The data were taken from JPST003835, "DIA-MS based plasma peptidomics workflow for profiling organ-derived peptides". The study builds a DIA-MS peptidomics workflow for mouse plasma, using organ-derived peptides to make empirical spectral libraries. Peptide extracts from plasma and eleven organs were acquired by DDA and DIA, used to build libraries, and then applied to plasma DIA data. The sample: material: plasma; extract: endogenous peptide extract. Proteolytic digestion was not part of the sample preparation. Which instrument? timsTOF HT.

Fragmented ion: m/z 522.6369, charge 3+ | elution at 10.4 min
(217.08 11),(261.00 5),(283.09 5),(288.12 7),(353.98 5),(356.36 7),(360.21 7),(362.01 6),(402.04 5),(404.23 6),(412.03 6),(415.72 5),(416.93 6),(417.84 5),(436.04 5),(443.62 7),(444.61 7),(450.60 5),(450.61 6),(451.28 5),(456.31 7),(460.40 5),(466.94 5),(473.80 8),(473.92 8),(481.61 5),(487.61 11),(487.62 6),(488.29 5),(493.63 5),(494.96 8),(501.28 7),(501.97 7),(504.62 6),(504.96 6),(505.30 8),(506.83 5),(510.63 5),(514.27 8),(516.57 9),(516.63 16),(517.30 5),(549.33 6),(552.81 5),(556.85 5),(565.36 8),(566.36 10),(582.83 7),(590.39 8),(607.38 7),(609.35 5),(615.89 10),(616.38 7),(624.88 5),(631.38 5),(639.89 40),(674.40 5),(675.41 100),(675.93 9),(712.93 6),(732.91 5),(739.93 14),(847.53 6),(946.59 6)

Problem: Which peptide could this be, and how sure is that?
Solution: SEAFGKVKEKLKTT
Assignment confidence: confident

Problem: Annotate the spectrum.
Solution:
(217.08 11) [b2+],(261.00 5) [?],(283.09 5) [?],(288.12 7) [b3+],(353.98 5) [?],(356.36 7) [?],(360.21 7) [y6++],(362.01 6) [?],(402.04 5) [?],(404.23 6) [internal AFGK],(412.03 6) [?],(415.72 5) [b8-NH3++],(416.93 6) [?],(417.84 5) [?],(436.04 5) [?],(443.62 7) [?],(444.61 7) [?],(450.60 5) [?],(450.61 6) [y12+++],(451.28 5) [?],(456.31 7) [?],(460.40 5) [?],(466.94 5) [?],(473.80 8) [y8++],(473.92 8) [?],(481.61 5) [?],(487.61 11) [?],(487.62 6) [?],(488.29 5) [?],(493.63 5) [y13+++],(494.96 8) [?],(501.28 7) [?],(501.97 7) [?],(504.62 6) [?],(504.96 6) [?],(505.30 8) [?],(506.83 5) [?],(510.63 5) [?],(514.27 8) [?],(516.57 9) [?],(516.63 16) [prec-H2O+++],(517.30 5) [?],(549.33 6) [?],(552.81 5) [b10++],(556.85 5) [?],(565.36 8) [?],(566.36 10) [y10++],(582.83 7) [?],(590.39 8) [y5+],(607.38 7) [?],(609.35 5) [b11++],(615.89 10) [?],(616.38 7) [?],(624.88 5) [?],(631.38 5) [y11-NH3++],(639.89 40) [y11++],(674.40 5) [?],(675.41 100) [y12++],(675.93 9) [?],(712.93 6) [?],(732.91 5) [?],(739.93 14) [y13++],(847.53 6) [y7+],(946.59 6) [y8+]